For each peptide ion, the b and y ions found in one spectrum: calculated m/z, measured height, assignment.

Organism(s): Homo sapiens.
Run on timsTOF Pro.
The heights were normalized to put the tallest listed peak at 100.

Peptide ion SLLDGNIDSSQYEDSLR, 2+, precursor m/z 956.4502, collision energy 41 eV
```
• 288.2030 → 47 (y2)
• 314.2074 → 77 (b3)
• 375.2350 → 46 (y3)
• 429.2344 → 85 (b4)
• 486.2558 → 100 (b5)
• 490.2620 → 35 (y4)
• 600.2988 → 57 (b6)
• 713.3828 → 57 (b7)
• 782.3679 → 49 (y6)
• 828.4098 → 46 (b8)
• 910.4265 → 40 (y7)
• 915.4418 → 34 (b9)
• 997.4585 → 78 (y8)
• 1002.4738 → 68 (b10)
• 1084.4906 → 28 (y9)
• 1199.5175 → 37 (y10)
• 1312.6016 → 21 (y11)
• 1422.6383 → 35 (b13)
• 1483.6659 → 56 (y13)
• 1598.6929 → 22 (y14)
```

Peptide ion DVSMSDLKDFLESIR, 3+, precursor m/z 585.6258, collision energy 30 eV
```
• 302.1347 → 57 (b3)
• 504.2776 → 63 (y4)
• 504.2797 → 38 (y8++)
• 617.3617 → 45 (y5)
• 618.3351 → 55 (y10++)
• 661.8512 → 65 (y11++)
• 770.8875 → 100 (y13++)
• 879.4570 → 34 (y7)
• 1007.5520 → 64 (y8)
```

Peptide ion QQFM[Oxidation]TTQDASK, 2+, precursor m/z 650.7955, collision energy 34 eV
```
• 420.2089 → 49 (y4)
• 649.3151 → 60 (y6)
• 750.3629 → 100 (y7)
• 897.3983 → 93 (y8)
• 996.4091 → 56 (b8)
• 1044.4667 → 52 (y9)
```

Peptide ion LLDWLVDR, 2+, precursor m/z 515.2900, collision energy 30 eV
```
• 342.2024 → 52 (b3)
• 389.2143 → 53 (y3)
• 502.2984 → 100 (y4)
• 688.3777 → 42 (y5)
• 803.4046 → 78 (y6)
• 916.4887 → 58 (y7)
```

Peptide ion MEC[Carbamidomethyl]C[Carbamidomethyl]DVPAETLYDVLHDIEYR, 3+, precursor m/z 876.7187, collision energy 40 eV
```
• 261.0904 → 21 (b2)
• 338.1823 → 26 (y2)
• 416.7010 → 34 (y6++)
• 421.1210 → 22 (b3)
• 467.2249 → 41 (y3)
• 473.2431 → 30 (y7++)
• 522.7773 → 42 (y8++)
• 580.2908 → 39 (y9++)
• 580.3090 → 13 (y4)
• 581.1517 → 42 (b4)
• 661.8224 → 33 (y10++)
• 695.3359 → 16 (y5)
• 696.1786 → 36 (b5)
• 718.3644 → 9 (y11++)
• 768.8883 → 51 (y12++)
• 795.2470 → 19 (b6)
• 832.3948 → 41 (y6)
• 833.4096 → 10 (y13++)
• 868.9282 → 54 (y14++)
• 917.4545 → 100 (y15++)
• 945.4789 → 19 (y7)
• 966.9887 → 34 (y16++)
• 1024.5022 → 28 (y17++)
• 1044.5472 → 25 (y8)
• 1104.5176 → 24 (y18++)
• 1145.9869 → 29 (b19++)
• 1159.5742 → 36 (y9)
• 1184.5328 → 37 (y19++)
• 1193.4271 → 27 (b10)
• 1249.0542 → 26 (y20++)
• 1322.6376 → 43 (y10)
• 1435.7216 → 21 (y11)
```